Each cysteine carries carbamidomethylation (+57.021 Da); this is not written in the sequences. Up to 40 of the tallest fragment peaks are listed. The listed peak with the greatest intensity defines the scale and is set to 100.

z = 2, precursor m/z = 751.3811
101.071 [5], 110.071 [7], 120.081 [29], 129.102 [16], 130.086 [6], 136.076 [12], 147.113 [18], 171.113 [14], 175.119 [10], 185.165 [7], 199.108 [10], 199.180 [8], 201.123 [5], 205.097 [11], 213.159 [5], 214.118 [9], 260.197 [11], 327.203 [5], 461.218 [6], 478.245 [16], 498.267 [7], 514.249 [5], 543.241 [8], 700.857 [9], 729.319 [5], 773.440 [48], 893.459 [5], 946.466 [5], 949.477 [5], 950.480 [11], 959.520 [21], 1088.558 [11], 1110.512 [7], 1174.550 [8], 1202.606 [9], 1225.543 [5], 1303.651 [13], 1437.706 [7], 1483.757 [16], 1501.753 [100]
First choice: TPTNEWPSSLEIK
Reliability: 0.99
Precursor error: +1.1 ppm; Measured neutral mass: 1500.748 Da
Identified fragments:
mz,ion
129.102,y1-H2O
130.086,y1-NH3
147.113,y1
171.113,a2
199.108,b2
260.197,y2
514.249,int. PSSLE
543.241,b5
700.857,y12^2
729.319,b6
773.440,y7
959.520,y8
1088.558,y9
1202.606,y10
1225.543,b11-NH3
1303.651,y11
1501.753,parent

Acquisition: Species: Nicotiana benthamiana. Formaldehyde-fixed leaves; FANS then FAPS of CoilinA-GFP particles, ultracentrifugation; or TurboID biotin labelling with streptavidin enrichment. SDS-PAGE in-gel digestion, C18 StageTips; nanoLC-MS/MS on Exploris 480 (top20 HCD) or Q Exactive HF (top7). Recorded for this sample: material: leaf nuclear fractions and isolated Cajal bodies; extract: fluorescence-activated sorted nuclei and particles, crosslink reversed; method: label-free, Orbitrap Exploris 480, top20 HCD; pooled peak list. The protein sample was treated with trypsin for digestion. The peak lists were processed by MaxQuant, which moves fragments of known charge to their 1+ m/z.